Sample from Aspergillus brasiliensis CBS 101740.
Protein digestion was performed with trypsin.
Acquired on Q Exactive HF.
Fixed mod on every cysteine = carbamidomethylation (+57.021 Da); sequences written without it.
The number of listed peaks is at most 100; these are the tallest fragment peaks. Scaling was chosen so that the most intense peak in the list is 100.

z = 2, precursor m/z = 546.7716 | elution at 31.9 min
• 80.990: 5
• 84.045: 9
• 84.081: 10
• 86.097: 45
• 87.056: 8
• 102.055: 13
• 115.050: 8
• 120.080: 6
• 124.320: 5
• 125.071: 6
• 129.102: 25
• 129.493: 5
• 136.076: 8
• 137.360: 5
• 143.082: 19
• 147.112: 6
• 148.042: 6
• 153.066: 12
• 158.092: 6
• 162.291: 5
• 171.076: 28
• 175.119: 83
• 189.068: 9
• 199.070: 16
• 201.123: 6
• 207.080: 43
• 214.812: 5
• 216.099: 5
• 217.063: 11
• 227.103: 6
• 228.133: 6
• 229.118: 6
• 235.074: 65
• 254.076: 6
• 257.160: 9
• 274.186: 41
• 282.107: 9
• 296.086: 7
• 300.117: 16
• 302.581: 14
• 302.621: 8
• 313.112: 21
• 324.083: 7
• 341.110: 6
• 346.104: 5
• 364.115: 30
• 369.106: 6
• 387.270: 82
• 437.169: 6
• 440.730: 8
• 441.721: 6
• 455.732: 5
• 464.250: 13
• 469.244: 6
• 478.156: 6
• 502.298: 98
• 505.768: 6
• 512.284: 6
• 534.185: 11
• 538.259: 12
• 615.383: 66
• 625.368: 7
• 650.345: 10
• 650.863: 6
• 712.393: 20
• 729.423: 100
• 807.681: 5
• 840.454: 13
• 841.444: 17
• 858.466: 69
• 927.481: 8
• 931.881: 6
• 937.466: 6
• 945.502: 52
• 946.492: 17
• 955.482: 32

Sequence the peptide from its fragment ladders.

Precursor record: m/z 546.7716 | charge 2+ | neutral mass 1091.529 Da.

y ladder (C-terminus first), start = water + proton (19.018):
y1 175.119: +156.101 = R
y2 274.186: +99.067 = V
y3 387.270: +113.084 = L/I
y4 502.298: +115.028 = D
y5 615.383: +113.085 = L/I
y6 729.423: +114.040 = N
y7 858.466: +129.043 = E
y8 945.502: +87.036 = S
Remainder from the last y ion to MH+: 147.03 = M(+15.99)

Start at 1.007 (a proton) and follow the b series from the N-terminus:
b2 235.074: +234.067 = tentatively M(+15.99) + S, order unknown
b3 364.115: +129.041 = E
b4 478.156: +114.041 = N

The matching sequence is M[Oxidation]SENLDIVR, which has a calculated mass of 1091.528 Da. These steps cannot tell L from I.

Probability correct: 99%
Explained peaks: immonium E-18 at 84.05, immonium L/I at 86.10, immonium N at 87.06, immonium E at 102.06, y1-17 at 158.09, b2-64 at 171.08, y1 at 175.12, int. LD-28 at 201.12, a2 at 207.08, b2-18 at 217.06, int. NL at 228.13, int. LD at 229.12, b2 at 235.07, y2-17 at 257.16, y2 at 274.19, b3-64 at 300.12, b3-18 at 346.10, b3 at 364.12, y3 at 387.27, y8-18^2 at 464.25, b4 at 478.16, y4 at 502.30, prec-17^2 at 538.26, y5 at 615.38, y6-17 at 712.39, y6 at 729.42, y7-18 at 840.45, y7-17 at 841.44, y7 at 858.47, y8-18 at 927.48, y8 at 945.50